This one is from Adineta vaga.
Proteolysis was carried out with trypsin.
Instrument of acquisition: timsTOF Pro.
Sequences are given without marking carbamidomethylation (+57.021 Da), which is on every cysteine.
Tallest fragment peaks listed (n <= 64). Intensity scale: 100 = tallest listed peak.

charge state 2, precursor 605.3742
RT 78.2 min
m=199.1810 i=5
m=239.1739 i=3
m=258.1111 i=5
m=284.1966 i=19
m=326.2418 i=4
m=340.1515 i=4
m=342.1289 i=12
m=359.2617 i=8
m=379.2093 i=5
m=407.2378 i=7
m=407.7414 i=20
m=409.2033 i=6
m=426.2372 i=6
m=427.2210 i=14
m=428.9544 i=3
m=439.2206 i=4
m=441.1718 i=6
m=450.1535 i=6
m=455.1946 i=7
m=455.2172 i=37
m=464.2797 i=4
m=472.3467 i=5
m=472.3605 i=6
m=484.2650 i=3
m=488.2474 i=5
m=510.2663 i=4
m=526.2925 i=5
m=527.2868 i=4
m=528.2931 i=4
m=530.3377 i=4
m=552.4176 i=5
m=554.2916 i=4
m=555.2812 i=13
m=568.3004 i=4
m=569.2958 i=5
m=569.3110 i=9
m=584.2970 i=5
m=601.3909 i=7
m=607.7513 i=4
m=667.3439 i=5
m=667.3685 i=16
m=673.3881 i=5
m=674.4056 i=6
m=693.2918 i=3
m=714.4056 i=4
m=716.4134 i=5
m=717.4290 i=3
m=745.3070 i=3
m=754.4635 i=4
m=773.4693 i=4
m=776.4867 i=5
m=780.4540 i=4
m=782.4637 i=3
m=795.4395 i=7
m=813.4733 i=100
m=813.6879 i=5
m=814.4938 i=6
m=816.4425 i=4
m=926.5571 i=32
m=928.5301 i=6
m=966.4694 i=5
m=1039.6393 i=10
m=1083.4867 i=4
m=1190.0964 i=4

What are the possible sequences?
GLLLPDELVLK, 0.99

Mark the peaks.
| m/z | ion |
|---|---|
| 813.4733 | y7 |
| 926.5571 | y8 |
| 284.1966 | b3 |
| 667.3685 | int PDELVL |
| 342.1289 | int PDE |
| 1039.6393 | y9 |
| 359.2617 | y3 |
| 601.3909 | y5 |
| 407.2378 | y7^2 |
| 472.3467 | y4 |
| 716.4134 | y6 |
| 326.2418 | int LVL |

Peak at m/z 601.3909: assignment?
The peak at m/z 601.3909 comes from y5, that is, the last 5 residues (ELVLK), charge 1+.

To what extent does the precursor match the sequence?
The theoretical value, m/z 605.3763, yields a relative error of -3.5 ppm.

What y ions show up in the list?
y3, y4, y5, y6, y7, y8 and y9.